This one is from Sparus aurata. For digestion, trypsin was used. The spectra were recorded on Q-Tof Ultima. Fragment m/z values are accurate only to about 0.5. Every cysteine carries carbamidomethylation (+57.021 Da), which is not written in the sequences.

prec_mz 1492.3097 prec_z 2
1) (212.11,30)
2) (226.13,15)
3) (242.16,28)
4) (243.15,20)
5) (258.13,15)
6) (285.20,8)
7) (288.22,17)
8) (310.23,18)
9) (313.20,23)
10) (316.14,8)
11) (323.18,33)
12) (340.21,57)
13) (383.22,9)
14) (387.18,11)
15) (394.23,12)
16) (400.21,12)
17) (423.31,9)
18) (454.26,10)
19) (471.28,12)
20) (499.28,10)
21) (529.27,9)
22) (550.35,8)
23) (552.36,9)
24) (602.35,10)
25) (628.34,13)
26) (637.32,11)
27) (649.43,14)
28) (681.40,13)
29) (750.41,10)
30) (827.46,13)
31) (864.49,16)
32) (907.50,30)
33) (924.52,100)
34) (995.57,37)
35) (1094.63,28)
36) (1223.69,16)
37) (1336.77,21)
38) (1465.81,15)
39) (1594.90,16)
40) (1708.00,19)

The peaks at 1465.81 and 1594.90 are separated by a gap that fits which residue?
The peaks are 129.09 apart, matching glutamate (E) with residue mass 129.04.

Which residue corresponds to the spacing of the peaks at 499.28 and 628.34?
The interval measures 129.06 and matches glutamate (E), residue mass 129.04.

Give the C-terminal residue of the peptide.
R (arginine).

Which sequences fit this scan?
AAVAWEPNKPLVIEEIEVAPPQANELR (99%)

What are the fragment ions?
mz,ion
288.22,y_2
602.35,y_5
827.46,y_7
924.52,y_8
995.57,y_9
1094.63,y_10
1223.69,y_11
1336.77,y_12
1465.81,y_13
1594.90,y_14
1708.00,y_15
242.16,b_3
313.20,b_4
499.28,b_5
628.34,b_6
400.21,y_3-NH3
907.50,y_8-NH3
285.20,a_4
471.28,a_5

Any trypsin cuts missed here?
It has none.